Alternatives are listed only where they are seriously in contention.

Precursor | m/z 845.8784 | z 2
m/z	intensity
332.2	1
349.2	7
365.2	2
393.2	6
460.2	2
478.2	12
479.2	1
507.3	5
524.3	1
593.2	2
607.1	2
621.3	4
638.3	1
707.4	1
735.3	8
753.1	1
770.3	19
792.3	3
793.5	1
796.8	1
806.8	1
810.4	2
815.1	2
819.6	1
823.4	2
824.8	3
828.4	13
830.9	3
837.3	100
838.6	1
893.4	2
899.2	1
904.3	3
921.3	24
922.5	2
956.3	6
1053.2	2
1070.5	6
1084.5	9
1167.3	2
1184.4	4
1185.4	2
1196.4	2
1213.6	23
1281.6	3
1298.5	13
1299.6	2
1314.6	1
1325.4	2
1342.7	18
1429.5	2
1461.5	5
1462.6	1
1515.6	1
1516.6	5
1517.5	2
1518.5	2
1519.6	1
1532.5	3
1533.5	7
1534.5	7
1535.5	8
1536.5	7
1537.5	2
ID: [TMT6plex]-YNNNGEYEESSR 0.99
Mods: a TMT 6/10/11-plex tag on the N-terminus; Theoretical neutral mass: 1689.7433 Da; Precursor mass error: -0.7 ppm; Share of listed intensity explained: 76%; Cleavages seen: 11 of 11; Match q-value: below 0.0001; Protein: Phosphatidylinositol 3,4,5-trisphosphate-dependent Rac exchanger 1 protein (Prex1, Q69ZK0); Position in protein: 1341-1352; Observed mass: 1689.742 Da; Order taken from the database: none
Peak identities:
* 349.2 = y3
* 393.2 = b1
* 460.2 = y4-H2O
* 478.2 = y4
* 507.3 = b2
* 607.1 = y5
* 621.3 = b3
* 735.3 = b4
* 770.3 = y6
* 792.3 = b5
* 837.3 = precursor-H2O^2
* 893.4 = a6
* 904.3 = b6-NH3
* 921.3 = b6
* 922.5 = b6 M+1
* 956.3 = y8
* 1070.5 = y9
* 1084.5 = b7
* 1184.4 = y10
* 1185.4 = y10 M+1
* 1196.4 = b8-NH3
* 1213.6 = b8
* 1298.5 = y11
* 1299.6 = y11 M+1
* 1325.4 = b9-NH3
* 1342.7 = b9
* 1429.5 = b10
* 1516.6 = b11
* 1517.5 = b11 M+1

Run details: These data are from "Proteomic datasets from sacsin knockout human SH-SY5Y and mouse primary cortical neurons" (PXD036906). Species of origin: Mus musculus. Enzyme: trypsin. Precursor fragmentation: CID. MS2 resolution: low (0.5 m/z tolerance).